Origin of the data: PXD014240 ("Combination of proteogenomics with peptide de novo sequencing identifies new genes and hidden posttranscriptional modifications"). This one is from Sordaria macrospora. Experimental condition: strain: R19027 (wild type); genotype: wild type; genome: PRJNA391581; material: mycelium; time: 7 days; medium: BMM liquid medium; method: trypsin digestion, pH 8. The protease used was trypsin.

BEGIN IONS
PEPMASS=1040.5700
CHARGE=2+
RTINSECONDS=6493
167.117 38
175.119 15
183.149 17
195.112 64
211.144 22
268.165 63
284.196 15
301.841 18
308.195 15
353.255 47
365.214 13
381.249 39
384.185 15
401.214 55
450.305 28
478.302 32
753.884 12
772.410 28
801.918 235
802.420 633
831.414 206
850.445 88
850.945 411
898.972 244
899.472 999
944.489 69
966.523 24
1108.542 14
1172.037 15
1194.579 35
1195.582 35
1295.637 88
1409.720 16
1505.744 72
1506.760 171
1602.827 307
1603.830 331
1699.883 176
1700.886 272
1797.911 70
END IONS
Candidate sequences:
#1 LGLPPPPITSYIPFWPER - 99%
PTMs: none | Bond coverage: 8 of 17 | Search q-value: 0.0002 | Observed mass: 2079.125 Da | Order not fixed by the main ion series: L1-L3, P6-I8, T9-Y11, P13-W15, P16-E17
Assignments: y13 13C 1603.830; y13 1602.827; y14 13C 1700.886; y15²⁺ 898.972; y13²⁺ 801.918; y6 831.414; y14 1699.883; y10 1295.637; y14²⁺ 850.445; y7 944.489; int GLP 268.165; y3 401.214; a4 353.255; b4 381.249; b5 478.302; a5 450.305; b3 284.196; y1 175.119; y3-NH3 384.185; int LPP 308.195